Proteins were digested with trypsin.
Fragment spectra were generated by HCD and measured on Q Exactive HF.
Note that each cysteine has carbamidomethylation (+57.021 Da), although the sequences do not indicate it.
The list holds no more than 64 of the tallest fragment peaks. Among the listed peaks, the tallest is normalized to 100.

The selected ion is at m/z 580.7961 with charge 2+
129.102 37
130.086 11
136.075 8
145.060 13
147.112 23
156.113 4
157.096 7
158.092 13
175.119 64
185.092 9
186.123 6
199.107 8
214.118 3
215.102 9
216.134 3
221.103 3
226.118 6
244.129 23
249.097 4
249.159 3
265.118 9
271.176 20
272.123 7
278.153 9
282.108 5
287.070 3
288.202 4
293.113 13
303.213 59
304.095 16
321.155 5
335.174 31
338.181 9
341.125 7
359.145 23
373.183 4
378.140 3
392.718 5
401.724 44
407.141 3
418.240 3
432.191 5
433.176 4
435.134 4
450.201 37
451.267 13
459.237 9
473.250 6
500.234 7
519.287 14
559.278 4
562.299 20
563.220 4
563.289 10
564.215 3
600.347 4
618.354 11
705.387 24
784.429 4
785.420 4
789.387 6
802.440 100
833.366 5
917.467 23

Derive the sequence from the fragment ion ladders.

Neutral precursor mass: 1159.578 Da, from m/z 580.7961 at charge 2+.

We read the y series from the C-terminus, starting from water plus a proton (19.018):
y1 175.119: +156.101 = R
y2 303.213: +128.094 = K
y3 418.240: +115.027 = D
y4 519.287: +101.047 = T
y5 618.354: +99.067 = V
y6 705.387: +87.033 = S
y7 802.440: +97.053 = P
y8 917.467: +115.027 = D
Between the last y ion and the whole peptide (MH+): 243.12 = a gap that could be D + K, or G + W, or R + S

b ladder (N-terminus first), start = proton (1.007):
b2 145.060: +144.053 = a gap that could be G + S
b3 244.129: +99.069 = V

Together the steps give <144.053>VDPSVTDKR, with each open stretch written as its mass.

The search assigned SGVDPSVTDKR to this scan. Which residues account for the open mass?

The gap of 144.053 is SG, calculated 144.053.
Calculated mass 1159.583 Da; observed 1159.578 Da.

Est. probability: 99%
Annotated peaks: [(175.119, "y1"), (303.213, "y2"), (418.240, "y3"), (519.287, "y4"), (618.354, "y5"), (705.387, "y6"), (802.440, "y7"), (401.724, "y7^2"), (917.467, "y8"), (459.237, "y8^2"), (145.060, "b2"), (244.129, "b3"), (158.092, "y1-NH3"), (600.347, "y5-H2O"), (784.429, "y7-H2O"), (785.420, "y7-NH3"), (392.718, "y7-H2O^2"), (226.118, "b3-H2O"), (216.134, "a3"), (129.102, "internal GV-CO"), (157.096, "internal GV"), (185.092, "internal PS"), (215.102, "internal VD"), (272.123, "internal GVD"), (500.234, "internal PSVTD")]